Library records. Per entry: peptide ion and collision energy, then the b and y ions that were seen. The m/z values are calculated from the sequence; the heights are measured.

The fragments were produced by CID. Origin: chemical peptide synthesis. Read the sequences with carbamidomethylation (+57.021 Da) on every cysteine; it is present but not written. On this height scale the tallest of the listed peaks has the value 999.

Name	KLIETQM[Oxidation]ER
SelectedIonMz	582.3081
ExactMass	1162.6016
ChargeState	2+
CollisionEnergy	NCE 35
922.430 = 999 = y7
809.346 = 590 = y6
1035.514 = 454 = y8
680.303 = 386 = y5
484.313 = 182 = b4
355.270 = 159 = b3
451.197 = 114 = y3
518.261 = 114 = y8^2
242.186 = 91 = b2
989.497 = 91 = b8
405.177 = 68 = y6^2
175.119 = 45 = y1
713.419 = 45 = b6
END

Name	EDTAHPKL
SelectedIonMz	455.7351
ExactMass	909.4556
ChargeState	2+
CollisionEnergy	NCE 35
357.250 = 999 = y3
554.221 = 480 = b5
390.188 = 270 = b7^2
333.700 = 260 = y6^2
666.393 = 210 = y6
391.214 = 190 = y7^2
494.309 = 170 = y4
779.368 = 140 = b7
565.346 = 100 = y5
651.273 = 90 = b6
260.197 = 80 = y2
245.077 = 70 = b2
346.124 = 60 = b3
417.162 = 50 = b4
247.658 = 30 = y4^2
132.102 = 20 = y1
326.140 = 10 = b6^2
END

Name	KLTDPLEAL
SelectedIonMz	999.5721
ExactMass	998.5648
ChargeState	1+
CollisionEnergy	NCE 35
868.477 = 999 = b8
797.440 = 709 = b7
542.318 = 699 = y5
458.261 = 390 = b4
668.398 = 140 = b6
871.477 = 60 = y8
657.345 = 40 = y6
758.393 = 30 = y7
332.182 = 10 = y3
343.234 = 10 = b3
555.314 = 10 = b5
END

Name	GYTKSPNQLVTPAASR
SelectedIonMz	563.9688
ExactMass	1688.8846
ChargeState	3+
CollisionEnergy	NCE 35
602.326 = 999 = y6
544.790 = 683 = b10^2
501.278 = 631 = y5
701.394 = 631 = y7
595.314 = 494 = b11^2
495.256 = 452 = b9^2
735.407 = 221 = y14^2
301.666 = 210 = y6^2
528.793 = 179 = y10^2
251.143 = 158 = y5^2
450.235 = 147 = b4
537.267 = 147 = b5
471.772 = 126 = y9^2
404.225 = 105 = y4
684.883 = 95 = y13^2
714.878 = 95 = b14^2
438.714 = 84 = b8^2
577.320 = 84 = y11^2
814.478 = 84 = y8
876.421 = 74 = b8
989.505 = 74 = b9
1088.573 = 74 = b10
351.201 = 63 = y7^2
407.743 = 63 = y8^2
620.836 = 63 = y12^2
679.359 = 63 = b13^2
748.362 = 63 = b7
374.685 = 53 = b7^2
758.394 = 53 = b15^2
333.188 = 42 = y3
634.320 = 42 = b6
175.119 = 32 = y1
221.092 = 32 = b2
322.140 = 32 = b3
816.939 = 32 = y15^2
1189.621 = 32 = b11
225.621 = 21 = b4^2
643.841 = 21 = b12^2
942.537 = 21 = y9
269.137 = 11 = b5^2
END

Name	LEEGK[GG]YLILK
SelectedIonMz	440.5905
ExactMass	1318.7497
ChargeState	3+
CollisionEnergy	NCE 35
530.787 = 999 = b8^2
474.245 = 669 = b7^2
603.840 = 649 = y9^2
373.281 = 450 = y3
260.197 = 420 = y2
474.797 = 300 = y7^2
243.134 = 220 = b2
539.319 = 130 = y8^2
429.198 = 100 = b4
486.365 = 80 = y4
649.428 = 80 = y5
147.113 = 70 = y1
336.172 = 40 = b5^2
417.703 = 40 = b6^2
446.287 = 40 = y6^2
671.336 = 40 = b5
325.218 = 30 = y5^2
587.329 = 30 = b9^2
947.483 = 30 = b7
243.686 = 20 = y4^2
372.177 = 20 = b3
948.588 = 20 = y7
834.399 = 10 = b6
1060.567 = 10 = b8
END